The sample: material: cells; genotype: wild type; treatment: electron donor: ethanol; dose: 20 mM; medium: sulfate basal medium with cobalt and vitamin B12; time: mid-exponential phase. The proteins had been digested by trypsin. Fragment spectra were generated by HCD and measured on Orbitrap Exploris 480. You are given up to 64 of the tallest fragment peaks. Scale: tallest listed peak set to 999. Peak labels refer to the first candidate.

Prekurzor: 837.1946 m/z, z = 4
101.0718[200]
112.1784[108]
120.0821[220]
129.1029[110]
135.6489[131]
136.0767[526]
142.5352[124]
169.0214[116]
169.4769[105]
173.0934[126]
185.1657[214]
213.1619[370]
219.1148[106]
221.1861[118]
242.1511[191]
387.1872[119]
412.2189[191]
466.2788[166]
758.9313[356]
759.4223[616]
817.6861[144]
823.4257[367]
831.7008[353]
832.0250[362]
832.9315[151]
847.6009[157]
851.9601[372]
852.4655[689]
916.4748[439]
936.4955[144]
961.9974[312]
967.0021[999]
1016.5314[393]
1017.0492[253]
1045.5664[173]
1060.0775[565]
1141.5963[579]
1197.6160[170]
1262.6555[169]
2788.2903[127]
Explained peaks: 101.0718 imm. Q | 129.1029 y1-H2O | 136.0767 imm. Y | 185.1657 a2 | 213.1619 b2 | 242.1511 internal LQ | 387.1872 internal VTEG | 466.2788 y3 | 758.9313 y12++ | 823.4257 b9 | 832.9315 precursor-NH3++++ | 851.9601 y14++ | 852.4655 y14++ isotope | 916.4748 y15++ | 967.0021 y16++ | 1016.5314 y17++ | 1141.5963 y19++
Possible identities:
1. VLAENGPAALQYSVTEGEPALRQWIADRYK (fairly high)
PTMs: none | Molecular formula: C150H233N41O46 | Monoisotopic mass: 3344.7153 Da | Precursor error: +10.1 ppm | Intensity explained: 56% | Bond coverage: 9 of 29 | Source protein: Aspartate aminotransferase (C3Y92_03610, A0A4P6HHA9) | Residues: 53-82 | Residues whose order the peaks leave open: V1-L2, A3-A9, L10-Q11, Y12-S13, G17-E18, P19-D27, R28-K30